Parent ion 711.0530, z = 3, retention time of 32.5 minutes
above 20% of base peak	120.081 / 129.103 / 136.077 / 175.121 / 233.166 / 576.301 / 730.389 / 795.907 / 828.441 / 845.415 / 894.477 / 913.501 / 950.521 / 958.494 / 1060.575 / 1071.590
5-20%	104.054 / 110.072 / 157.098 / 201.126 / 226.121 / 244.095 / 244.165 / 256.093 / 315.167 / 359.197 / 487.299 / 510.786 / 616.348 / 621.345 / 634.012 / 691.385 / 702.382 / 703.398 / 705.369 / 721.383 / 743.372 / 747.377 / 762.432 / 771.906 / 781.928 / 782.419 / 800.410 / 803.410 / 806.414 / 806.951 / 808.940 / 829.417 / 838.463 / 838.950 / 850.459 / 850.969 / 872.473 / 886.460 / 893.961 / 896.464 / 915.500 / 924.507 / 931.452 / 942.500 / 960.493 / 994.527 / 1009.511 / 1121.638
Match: LVKEDSAGLFIIDNELAQR (0.99)
Mods: none
Mass error: +2.4 ppm
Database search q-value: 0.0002
From protein: Ferritin (DEACI_0081, A0A8S0W638)
Position in protein: 143-161
Measured neutral mass: 2130.137 Da
Order not shown by the fragments: L1-G8, L16-Q18
Explained peaks:
- immonium F, 120.081
- y_1, 175.121
- y_4, 487.299
- y_5, 616.348
- p-NH3^3+, 705.369
- y_13-H2O^2+, 721.383
- y_6, 730.389
- b_8-H2O, 782.419
- b_8, 800.410
- y_7, 845.415
- b_9-NH3, 896.464
- b_9, 913.501
- y_8, 958.494
- b_10, 1060.575
- y_9, 1071.590

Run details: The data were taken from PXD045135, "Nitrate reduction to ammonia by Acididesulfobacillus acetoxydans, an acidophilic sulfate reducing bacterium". The sample was obtained from Acididesulfobacillus acetoxydans. Protein cleavage by trypsin. Fragment spectra were generated by HCD and measured on Orbitrap Exploris 480.